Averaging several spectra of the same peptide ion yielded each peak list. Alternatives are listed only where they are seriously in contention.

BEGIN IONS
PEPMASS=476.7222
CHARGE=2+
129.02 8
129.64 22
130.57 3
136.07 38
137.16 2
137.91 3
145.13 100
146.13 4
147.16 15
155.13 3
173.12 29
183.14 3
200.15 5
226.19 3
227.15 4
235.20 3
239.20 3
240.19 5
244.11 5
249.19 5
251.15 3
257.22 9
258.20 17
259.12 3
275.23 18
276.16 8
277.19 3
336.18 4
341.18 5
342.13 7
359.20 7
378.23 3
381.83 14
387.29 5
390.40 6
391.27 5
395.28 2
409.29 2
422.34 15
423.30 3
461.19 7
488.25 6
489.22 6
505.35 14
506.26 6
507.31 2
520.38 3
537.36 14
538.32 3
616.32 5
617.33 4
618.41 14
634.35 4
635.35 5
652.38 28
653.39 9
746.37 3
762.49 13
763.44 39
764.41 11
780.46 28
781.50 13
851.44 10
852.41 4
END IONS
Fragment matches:
| m/z | ion |
|---|---|
| 147.16 | y1 |
| 275.23 | y2 |
| 422.34 | y3 |
| 537.36 | y4 |
| 652.38 | y5 |
| 780.46 | y6 |
| 851.44 | y7 |
| 173.12 | b2 |
| 257.22 | y2-H2O |
| 258.20 | y2-NH3 |
| 520.38 | y4-NH3 |
| 634.35 | y5-H2O |
| 635.35 | y5-NH3 |
| 762.49 | y6-H2O |
| 763.44 | y6-NH3 |
| 381.83 | y6-H2O²⁺ |
| 155.13 | b2-H2O |
| 145.13 | a2 |
| 423.30 | y3 13C |
| 538.32 | y4 13C |
| 653.39 | y5 13C |
| 764.41 | y6-NH3 13C |
| 781.50 | y6 13C |
| 852.41 | y7 13C |
Best match: TAQDDFQK (99%)
Formula: C40H61N11O16
Calculated monoisotopic mass: 951.4298 Da
Backbone bonds with an ion: 7 of 7

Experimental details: Sampled organism(s): Zea mays. Fragmentation used: HCD. Expect fragment mass errors of up to 0.5 m/z.